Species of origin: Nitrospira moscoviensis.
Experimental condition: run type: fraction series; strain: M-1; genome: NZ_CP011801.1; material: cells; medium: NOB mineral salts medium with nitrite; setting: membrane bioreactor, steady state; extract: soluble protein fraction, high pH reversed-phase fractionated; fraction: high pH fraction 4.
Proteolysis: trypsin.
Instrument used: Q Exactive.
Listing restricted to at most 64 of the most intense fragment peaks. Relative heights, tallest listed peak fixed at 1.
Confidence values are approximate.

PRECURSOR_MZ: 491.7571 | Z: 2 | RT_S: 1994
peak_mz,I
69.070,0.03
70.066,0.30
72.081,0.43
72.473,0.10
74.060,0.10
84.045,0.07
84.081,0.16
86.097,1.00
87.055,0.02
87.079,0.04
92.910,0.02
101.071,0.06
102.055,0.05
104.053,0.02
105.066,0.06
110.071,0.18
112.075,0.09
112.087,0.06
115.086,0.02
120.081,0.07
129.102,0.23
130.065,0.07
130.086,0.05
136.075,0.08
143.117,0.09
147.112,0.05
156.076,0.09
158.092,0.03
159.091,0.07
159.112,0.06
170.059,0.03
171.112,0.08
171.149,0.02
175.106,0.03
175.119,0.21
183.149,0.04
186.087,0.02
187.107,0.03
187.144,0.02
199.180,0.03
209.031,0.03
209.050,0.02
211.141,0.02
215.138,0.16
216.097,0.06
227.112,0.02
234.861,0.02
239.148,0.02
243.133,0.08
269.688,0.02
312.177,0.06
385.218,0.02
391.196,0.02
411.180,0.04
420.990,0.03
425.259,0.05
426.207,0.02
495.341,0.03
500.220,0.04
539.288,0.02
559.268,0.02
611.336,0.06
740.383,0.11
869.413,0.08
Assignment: IEEWLHR
Est. probability: 95%
Molecular formula: C45H67N13O12 | Calculated monoisotopic mass: 981.5032 Da | Mass error: -3.6 ppm | Explained intensity: 44% | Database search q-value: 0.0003 | Neutral mass: 981.500 Da | Order not shown by the fragments: none
Fragment matches: imm(E-H2O) at 84.045 | imm(L/I) at 86.097 | imm(E) at 102.055 | imm(H) at 110.071 | imm(R-NH3) at 112.087 | y1-NH3 at 158.092 | imm(W) at 159.091 | y1 at 175.119 | a2 at 215.138 | b2 at 243.133 | y2 at 312.177 | y3 at 425.259 | y6-H2O 2+ at 426.207 | y4 at 611.336 | y5 at 740.383 | y6 at 869.413